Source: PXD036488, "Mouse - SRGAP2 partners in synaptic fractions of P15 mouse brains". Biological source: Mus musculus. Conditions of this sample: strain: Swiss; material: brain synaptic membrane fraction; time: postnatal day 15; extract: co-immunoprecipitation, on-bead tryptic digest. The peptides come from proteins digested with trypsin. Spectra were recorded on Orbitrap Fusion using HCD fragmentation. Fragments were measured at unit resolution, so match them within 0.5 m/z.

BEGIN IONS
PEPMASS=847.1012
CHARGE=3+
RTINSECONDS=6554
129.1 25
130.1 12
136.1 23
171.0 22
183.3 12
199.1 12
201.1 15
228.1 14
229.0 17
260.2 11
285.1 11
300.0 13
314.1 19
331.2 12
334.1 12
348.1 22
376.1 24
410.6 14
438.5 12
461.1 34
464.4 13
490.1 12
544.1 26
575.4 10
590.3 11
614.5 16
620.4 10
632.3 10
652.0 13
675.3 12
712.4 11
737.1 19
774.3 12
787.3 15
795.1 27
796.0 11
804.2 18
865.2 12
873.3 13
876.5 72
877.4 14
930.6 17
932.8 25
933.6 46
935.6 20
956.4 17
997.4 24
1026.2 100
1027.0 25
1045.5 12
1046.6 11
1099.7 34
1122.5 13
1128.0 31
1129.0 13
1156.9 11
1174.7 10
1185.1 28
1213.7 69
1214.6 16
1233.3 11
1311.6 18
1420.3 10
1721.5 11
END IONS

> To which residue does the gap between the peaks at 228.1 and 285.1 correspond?
Gap 57.0: glycine (G), residue mass 57.0.

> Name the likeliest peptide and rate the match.
IGGGGFGEIYDALDMLTRENVALK, very high, 99%

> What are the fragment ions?
y1-H2O	129.1
imm. Y	136.1
b2	171.0
b3	228.1
y2	260.2
b4	285.1
y3-NH3 or a5	314.1
y3	331.2
a6	461.1
y5	544.1
b8	675.3
y14++	795.1
y15++	876.5
y8	930.6
y16++	932.8
y17++	997.4
y18++	1026.2
y19++	1099.7
y20++	1128.0
y21++	1156.9
y10	1174.7
y22++	1185.1
y23++	1213.7

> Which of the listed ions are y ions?
y2, y3, y5, y8, y10, y14, y15, y16, y17, y18, y19, y20, y21, y22 and y23.